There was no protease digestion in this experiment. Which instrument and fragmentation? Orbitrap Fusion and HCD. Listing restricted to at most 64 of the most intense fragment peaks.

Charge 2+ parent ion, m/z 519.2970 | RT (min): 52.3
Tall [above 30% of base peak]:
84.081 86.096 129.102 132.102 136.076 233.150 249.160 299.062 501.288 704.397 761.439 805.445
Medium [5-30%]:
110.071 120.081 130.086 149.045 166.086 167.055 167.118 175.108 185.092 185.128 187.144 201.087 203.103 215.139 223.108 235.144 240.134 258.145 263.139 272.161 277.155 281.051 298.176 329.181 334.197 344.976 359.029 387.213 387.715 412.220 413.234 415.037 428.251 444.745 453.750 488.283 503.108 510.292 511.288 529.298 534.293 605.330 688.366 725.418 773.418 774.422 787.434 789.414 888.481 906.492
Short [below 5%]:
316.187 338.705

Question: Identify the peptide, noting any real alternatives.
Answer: YLKEAVTTL (very strong)

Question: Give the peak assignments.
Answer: 84.081 [immonium K-NH3], 86.096 [immonium L/I], 132.102 [y(1)], 136.076 [immonium Y], 175.108 [int TT-CO], 185.092 [int TT-H2O], 201.087 [int EA], 203.103 [int TT], 215.139 [y(2)-H2O], 233.150 [y(2)], 240.134 [int KE-H2O], 249.160 [a(2)], 258.145 [int KE], 272.161 [int AVT], 277.155 [b(2)], 316.187 [y(3)-H2O], 329.181 [int KEA], 334.197 [y(3)], 428.251 [int KEAV], 444.745 [b(8)-H2O++], 453.750 [b(8)++], 510.292 [precursor-H2O++], 534.293 [b(4)], 605.330 [b(5)], 704.397 [b(6)], 761.439 [y(7)], 787.434 [b(7)-H2O], 805.445 [b(7)], 888.481 [b(8)-H2O], 906.492 [b(8)]

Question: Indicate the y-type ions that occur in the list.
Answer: y1, y2, y3 and y7.

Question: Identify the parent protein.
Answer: Leucine-rich PPR motif-containing protein, mitochondrial (LRPPRC, P42704), residues 1119 to 1127.